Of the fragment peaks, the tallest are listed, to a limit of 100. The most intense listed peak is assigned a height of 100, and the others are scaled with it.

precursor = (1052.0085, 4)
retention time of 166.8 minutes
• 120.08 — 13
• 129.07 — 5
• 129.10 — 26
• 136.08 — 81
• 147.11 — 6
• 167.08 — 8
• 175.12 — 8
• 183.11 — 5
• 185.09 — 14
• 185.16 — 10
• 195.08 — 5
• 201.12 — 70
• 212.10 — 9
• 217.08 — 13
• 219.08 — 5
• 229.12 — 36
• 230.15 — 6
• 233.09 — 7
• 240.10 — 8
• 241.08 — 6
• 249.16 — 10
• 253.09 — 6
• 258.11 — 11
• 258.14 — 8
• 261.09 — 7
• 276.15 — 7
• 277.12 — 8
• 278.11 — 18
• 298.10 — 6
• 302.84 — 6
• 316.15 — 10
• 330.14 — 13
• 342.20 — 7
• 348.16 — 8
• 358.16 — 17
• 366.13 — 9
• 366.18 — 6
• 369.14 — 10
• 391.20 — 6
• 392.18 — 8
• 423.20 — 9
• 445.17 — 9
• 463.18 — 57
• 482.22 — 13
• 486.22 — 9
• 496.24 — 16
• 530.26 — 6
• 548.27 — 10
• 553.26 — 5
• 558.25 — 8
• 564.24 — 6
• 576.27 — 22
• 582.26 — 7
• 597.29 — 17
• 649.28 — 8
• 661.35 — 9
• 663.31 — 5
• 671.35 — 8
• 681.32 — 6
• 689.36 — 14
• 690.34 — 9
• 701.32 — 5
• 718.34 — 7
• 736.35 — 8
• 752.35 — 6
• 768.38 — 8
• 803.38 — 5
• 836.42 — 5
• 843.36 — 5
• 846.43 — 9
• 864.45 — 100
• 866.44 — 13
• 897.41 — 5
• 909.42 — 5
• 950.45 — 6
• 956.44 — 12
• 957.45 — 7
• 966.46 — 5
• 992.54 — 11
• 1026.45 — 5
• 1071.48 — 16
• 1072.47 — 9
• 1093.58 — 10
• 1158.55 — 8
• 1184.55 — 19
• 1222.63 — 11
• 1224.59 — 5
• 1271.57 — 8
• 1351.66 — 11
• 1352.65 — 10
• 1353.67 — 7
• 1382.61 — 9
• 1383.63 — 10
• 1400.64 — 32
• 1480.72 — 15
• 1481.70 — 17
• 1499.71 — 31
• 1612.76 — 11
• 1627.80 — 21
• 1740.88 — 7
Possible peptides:
1) DLEQYGIHDISEVIYNPSYDLLFEEETKPGLTGYEK [high]
Modified residues: none
Elemental formula: C191H282N42O65
Precursor mass error: -0.1 ppm
Cleavages seen: 24 of 35
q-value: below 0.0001
From protein: Phosphoenolpyruvate carboxykinase (ATP) (pckA, B4F025)
Residues: 10-45
Protein's organism: Proteus mirabilis
Fragment matches:
mz,ion
120.08,F immonium
129.10,y(1)-H2O
136.08,Y immonium
147.11,y(1)
167.08,internal-PS-H2O
185.09,internal-PS
201.12,a(2)
212.10,internal-NP
217.08,internal-SE
229.12,b(2)
230.15,internal-TK
240.10,internal-EQ-H2O
253.09,internal-HD
258.11,internal-EQ
258.14,y(2)-H2O
276.15,y(2)
277.12,internal-FE
278.11,internal-YN
316.15,internal-DIS
330.14,internal-PSY-H2O
342.20,internal-EVI
348.16,internal-PSY
358.16,b(3)
366.13,internal-SYD
366.18,internal-IHD
392.18,internal-YDL
423.20,internal-GIHD
463.18,internal-PSYD
486.22,b(4)
496.24,y(4)
576.27,internal-PSYDL
597.29,y(5)
649.28,b(5)
689.36,internal-PSYDLL
846.43,y(8)-H2O
864.45,y(8)
956.44,b(8)
992.54,y(9)
1071.48,b(9)
1093.58,y(10)
1158.55,y(20)^2
1184.55,b(10)
1222.63,y(11)
1271.57,b(11)
1351.66,y(12)
1353.67,y(23)^2
1382.61,b(12)-H2O
1383.63,b(12)-NH3
1400.64,b(12)
1480.72,y(13)
1481.70,b(13)-H2O
1499.71,b(13)
1612.76,b(14)
1627.80,y(14)
1740.88,y(15)

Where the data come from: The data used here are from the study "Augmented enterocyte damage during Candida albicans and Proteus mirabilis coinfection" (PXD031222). The study's record names Candida albicans and Proteus mirabilis HI4320. The sample: strain: HI4320; medium: KBM cell culture medium; treatment: none (unconditioned medium); time: 5 h. Protease: trypsin. MS instrument: Q Exactive HF.